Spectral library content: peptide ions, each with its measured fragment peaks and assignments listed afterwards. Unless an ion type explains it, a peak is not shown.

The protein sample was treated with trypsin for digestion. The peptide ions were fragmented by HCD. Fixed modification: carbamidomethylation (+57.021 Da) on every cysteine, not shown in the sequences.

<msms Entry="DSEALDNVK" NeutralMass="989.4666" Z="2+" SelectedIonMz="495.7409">
<mz>147.113 175.071 185.055 203.066 246.182 314.098 343.159 360.224 414.197 475.250 588.334 659.370 770.405 788.419</mz>
<intensity>49 86 46 38 30 43 30 32 24 58 61 100 28 43</intensity>
<assignment>"y1" "a2" "b2-H2O" "b2" "y2" "b3-H2O" "int(LDN)" "y3" "int(ALDN)" "y4" "y5" "y6" "y7-H2O" "y7"</assignment>
</msms>
Assignment confidence: near certain, 99%

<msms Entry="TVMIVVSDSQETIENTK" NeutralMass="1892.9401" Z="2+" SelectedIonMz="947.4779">
<mz>173.129 201.123 213.160 217.137 245.131 248.161 332.164 344.201 362.204 417.252 427.238 443.267 445.248 473.235 491.246 516.324 526.307 544.318 604.332 705.378 834.424 945.461 962.480 1049.513 1164.538 1233.569 1234.542 1251.570 1332.619 1333.620 1350.640 1449.709 1562.799</mz>
<intensity>34 88 8 26 32 9 100 23 22 18 13 7 56 14 41 7 22 24 18 22 12 7 9 31 29 15 12 98 11 15 92 68 15</intensity>
<assignment>"a2" "b2" "int(IV)" "int(MI-CO)" "int(MI)" "y2" "b3" "int(VMI)" "y3" "a4" "b4-H2O" "int(VMIV)" "b4" "y4-H2O" "y4" "a5" "b5-H2O" "b5" "y5" "y6" "y7" "y8-NH3" "y8" "y9" "y10" "y11-H2O" "y11-NH3" "y11" "y12-H2O" "y12-NH3" "y12" "y13" "y14"</assignment>
</msms>
Assignment confidence: near certain, 99%

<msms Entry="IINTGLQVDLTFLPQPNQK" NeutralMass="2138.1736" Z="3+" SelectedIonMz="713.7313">
<mz>199.180 212.103 216.098 226.118 227.175 258.145 275.171 340.161 341.220 356.192 386.203 389.215 469.242 486.267 499.288 597.301 614.322 694.357 711.379 723.408 740.431 822.474 824.461 954.527 971.528 1072.580 1150.642</mz>
<intensity>23 5 5 15 11 7 6 13 6 16 6 5 13 100 8 8 6 7 95 5 9 5 19 13 11 9 8</intensity>
<assignment>"a2" "int(PN)" "int(NT)" "int(PQ)" "b2" "y2-NH3" "y2" "int(QPN)" "b3" "y6++" "int(INTG)" "y3" "y4-NH3" "y4" "b5" "y5-NH3" "y5" "y6-NH3" "y6" "b7-NH3" "b7" "b8-NH3" "y7" "b9" "y8" "y9" "b11-H2O"</assignment>
</msms>
Assignment confidence: near certain, 99%

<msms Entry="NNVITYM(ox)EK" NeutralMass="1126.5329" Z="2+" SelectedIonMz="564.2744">
<mz>147.112 201.097 212.066 213.159 229.093 276.155 300.165 311.134 328.161 359.193 412.155 423.191 522.255 586.253 623.305 687.301 736.389 800.384 835.456</mz>
<intensity>12 7 33 4 100 5 4 18 37 15 4 17 17 24 37 58 47 64 19</intensity>
<assignment>"y1" "a2" "b2-NH3" "int(VI)" "b2" "y2" "a3" "b3-NH3" "b3" "y3-CH4SO" "int(TYM(ox))" "y3" "y4-CH4SO" "y4" "y5-CH4SO" "y5" "y6-CH4SO" "y6" "y7-CH4SO"</assignment>
</msms>
Assignment confidence: near certain, 99%